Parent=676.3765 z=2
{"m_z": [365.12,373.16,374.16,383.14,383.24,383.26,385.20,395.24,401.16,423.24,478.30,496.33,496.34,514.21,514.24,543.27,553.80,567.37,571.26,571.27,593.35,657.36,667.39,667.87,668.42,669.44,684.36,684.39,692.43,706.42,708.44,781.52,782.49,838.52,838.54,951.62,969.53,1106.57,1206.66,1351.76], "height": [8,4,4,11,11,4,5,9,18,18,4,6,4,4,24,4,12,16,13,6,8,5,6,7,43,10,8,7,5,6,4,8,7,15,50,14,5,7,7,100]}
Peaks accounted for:
y3 +HVK	383.24
y4 +I	496.33
y5 +A	567.37
y6 +T	668.42
y8 +GI	838.52
y9 +L	951.62
b4	514.24
b5 +G	571.26
b6 +I	684.36
b9 +TAI	969.53
b10 +H	1106.57
b10++	553.80
b3-H2O	383.14
a3	373.16
a5	543.27
prec-H2O++	667.39
prec-NH3++	667.87
prec	1351.76
int TAIH	423.24
First choice: C[+39.9949]KELGITAIHVK
Reliability: leaning, 70%
Next best: another sequence or form (doubtful, 30%)

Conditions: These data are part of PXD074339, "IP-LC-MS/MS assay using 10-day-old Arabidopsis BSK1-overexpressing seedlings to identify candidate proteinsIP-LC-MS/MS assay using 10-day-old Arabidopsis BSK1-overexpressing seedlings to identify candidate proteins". Sample species: Arabidopsis thaliana. Experimental condition: material: seedlings; time: 10 days; extract: anti-GFP immunoprecipitation. Protease for the digest: trypsin. MS instrument: timsTOF Pro | fragmentation: CID.